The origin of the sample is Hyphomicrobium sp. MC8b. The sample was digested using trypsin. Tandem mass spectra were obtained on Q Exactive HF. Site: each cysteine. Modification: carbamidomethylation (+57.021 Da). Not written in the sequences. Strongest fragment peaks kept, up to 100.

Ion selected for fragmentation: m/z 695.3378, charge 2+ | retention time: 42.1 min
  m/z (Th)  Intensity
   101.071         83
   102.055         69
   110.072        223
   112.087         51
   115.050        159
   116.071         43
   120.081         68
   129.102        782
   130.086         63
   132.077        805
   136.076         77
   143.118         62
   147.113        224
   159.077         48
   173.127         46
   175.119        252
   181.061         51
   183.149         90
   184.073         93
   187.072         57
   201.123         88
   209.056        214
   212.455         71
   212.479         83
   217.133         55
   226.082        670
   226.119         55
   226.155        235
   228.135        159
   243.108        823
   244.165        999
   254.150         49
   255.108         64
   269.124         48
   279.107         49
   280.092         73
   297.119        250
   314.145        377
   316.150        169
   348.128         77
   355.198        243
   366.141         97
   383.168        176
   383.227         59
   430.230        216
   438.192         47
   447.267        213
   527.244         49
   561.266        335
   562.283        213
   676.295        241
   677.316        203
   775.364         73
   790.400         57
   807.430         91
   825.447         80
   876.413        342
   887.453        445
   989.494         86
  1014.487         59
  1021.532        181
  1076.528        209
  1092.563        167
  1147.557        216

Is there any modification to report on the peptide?
None to report.

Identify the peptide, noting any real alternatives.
{"NQASITVDMGEPK": "99%"}

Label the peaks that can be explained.
101.071,imm. Q
102.055,imm. E
129.102,y1-H2O
130.086,y1-NH3
147.113,y1
159.077,internal-AS
173.127,internal-SI-CO
187.072,internal-GE
201.123,internal-SI
226.082,b2-NH3
226.155,y2-H2O
243.108,b2
244.165,y2
297.119,b3-NH3
314.145,b3
316.150,internal-TVD
355.198,y3-H2O
383.168,b4-H2O
430.230,y4
561.266,y5
676.295,y6
775.364,y7
876.413,y8
989.494,y9
1076.528,y10
1147.557,y11

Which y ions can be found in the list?
y1, y2, y4, y5, y6, y7, y8, y9, y10 and y11.

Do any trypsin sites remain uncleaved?
None.

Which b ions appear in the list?
b2 and b3.

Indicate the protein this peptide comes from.
Diaminopimelate epimerase (dapF, A0A1I7NSY2, Hyphomicrobium facile), residues 113 to 125.